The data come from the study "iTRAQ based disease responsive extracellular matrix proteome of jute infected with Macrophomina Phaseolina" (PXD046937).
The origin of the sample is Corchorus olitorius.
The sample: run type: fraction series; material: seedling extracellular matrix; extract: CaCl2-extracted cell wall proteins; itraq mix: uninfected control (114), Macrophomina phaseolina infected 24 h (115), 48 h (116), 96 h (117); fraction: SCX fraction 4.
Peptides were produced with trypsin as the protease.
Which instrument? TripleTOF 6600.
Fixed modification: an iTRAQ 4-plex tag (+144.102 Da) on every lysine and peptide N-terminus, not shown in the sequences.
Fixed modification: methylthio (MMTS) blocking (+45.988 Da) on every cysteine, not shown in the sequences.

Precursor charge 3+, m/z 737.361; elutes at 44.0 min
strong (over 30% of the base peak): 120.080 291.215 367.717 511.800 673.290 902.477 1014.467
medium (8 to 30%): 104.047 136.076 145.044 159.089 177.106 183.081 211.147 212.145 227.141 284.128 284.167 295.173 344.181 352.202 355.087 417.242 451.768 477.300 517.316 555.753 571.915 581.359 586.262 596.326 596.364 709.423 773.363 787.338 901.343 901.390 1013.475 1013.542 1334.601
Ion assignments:
m/z 902.48: y8
m/z 787.34: b5
m/z 901.39: b6
m/z 1014.47: b7
m/z 120.08: Imm-F
m/z 136.08: Imm-Y
Putative IDs:
* YYNSDNLFFPGEFISPR (0.90)
Calculated monoisotopic mass: 2209.0602 Da; Intensity explained: 27%; Backbone bonds with an ion: 4 of 16; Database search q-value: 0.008; Organism: Corchorus olitorius